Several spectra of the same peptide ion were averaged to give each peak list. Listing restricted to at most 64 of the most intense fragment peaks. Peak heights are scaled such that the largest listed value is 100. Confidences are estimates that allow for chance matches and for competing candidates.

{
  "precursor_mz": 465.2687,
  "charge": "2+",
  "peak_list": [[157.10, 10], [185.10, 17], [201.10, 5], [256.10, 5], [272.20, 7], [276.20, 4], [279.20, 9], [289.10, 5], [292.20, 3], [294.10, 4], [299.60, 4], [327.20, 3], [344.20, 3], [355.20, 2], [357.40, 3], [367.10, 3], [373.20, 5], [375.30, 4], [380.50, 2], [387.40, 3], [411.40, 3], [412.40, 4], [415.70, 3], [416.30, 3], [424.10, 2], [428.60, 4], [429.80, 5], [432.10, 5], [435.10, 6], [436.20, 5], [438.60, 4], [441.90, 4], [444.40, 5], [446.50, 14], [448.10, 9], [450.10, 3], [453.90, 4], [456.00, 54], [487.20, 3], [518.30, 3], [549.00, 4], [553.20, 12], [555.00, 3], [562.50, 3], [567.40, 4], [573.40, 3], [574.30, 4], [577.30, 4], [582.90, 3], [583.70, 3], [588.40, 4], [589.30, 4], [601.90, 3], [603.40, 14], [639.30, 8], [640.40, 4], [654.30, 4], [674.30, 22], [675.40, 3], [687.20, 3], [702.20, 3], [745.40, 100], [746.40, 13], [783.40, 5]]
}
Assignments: y2 +EK at 276.20, y3 +V at 375.30, y5 +EV at 603.40, y6 +A at 674.30, y7 +A at 745.40, b2 +AL at 185.10, b3 +A at 256.10, b4 +A at 327.20, b7 +EVV at 654.30, b8 +E at 783.40, a2 at 157.10, p-H2O^2 at 456.00, y6 M+1 at 675.40, y7 M+1 at 746.40
Best match: ALAAEVVEK
Match probability: 99%
Formula: C41H72N10O14 | Theoretical neutral mass: 928.5229 Da | Matched intensity: 54% | Bonds covered: 6 of 8 | Protein's organism: Schizosaccharomyces pombe | Stretches of unproven order: A1-L2, E5-V6

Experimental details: The sample material stems from Schizosaccharomyces pombe. The spectra were recorded with CID fragmentation. Fragments were measured at unit resolution, so match them within 0.5 m/z.